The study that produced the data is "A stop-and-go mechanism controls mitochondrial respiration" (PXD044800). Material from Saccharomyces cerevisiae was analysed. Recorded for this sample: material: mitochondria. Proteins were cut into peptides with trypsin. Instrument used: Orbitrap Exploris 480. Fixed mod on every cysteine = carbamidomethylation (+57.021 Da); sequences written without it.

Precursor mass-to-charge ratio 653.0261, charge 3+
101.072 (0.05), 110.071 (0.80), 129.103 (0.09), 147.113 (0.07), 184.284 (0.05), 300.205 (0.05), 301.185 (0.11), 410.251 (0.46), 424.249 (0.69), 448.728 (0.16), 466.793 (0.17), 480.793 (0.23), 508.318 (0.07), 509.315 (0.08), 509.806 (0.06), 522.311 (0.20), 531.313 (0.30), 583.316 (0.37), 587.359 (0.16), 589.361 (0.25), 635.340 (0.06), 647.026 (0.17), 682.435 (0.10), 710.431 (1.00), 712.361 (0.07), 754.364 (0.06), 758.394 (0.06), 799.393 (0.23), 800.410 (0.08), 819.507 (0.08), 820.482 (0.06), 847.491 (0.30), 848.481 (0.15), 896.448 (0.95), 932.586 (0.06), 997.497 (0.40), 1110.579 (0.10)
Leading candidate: IRLQAQHLTPSEPNAGPK (99%)
Chemical formula: C85H141N27O26
Theoretical neutral mass: 1956.0541 Da
Error: +1.2 ppm
Share of listed intensity explained: 77%
Cleavages seen: 9 of 17
Source protein: Succinate/fumarate mitochondrial transporter (SFC1, P33303)
Species: Saccharomyces cerevisiae
Precursor neutral mass: 1956.056 Da
Identified fragments:
y1 +K: 147.113
y3 +GP: 301.185
y6 +PNA: 583.316
y7 +E: 712.361
y8 +S: 799.393
y9 +P: 896.448
y9^2: 448.728
y10 +T: 997.497
y11 +L: 1110.579
b6: 710.431
b7 +H: 847.491
b7^2: 424.249
b8^2 +L: 480.793
b9^2 +T: 531.313
y1-H2O: 129.103
b9-H2O^2: 522.311
a6: 682.435
precursor-H2O^3: 647.026
Q immonium: 101.072
H immonium: 110.071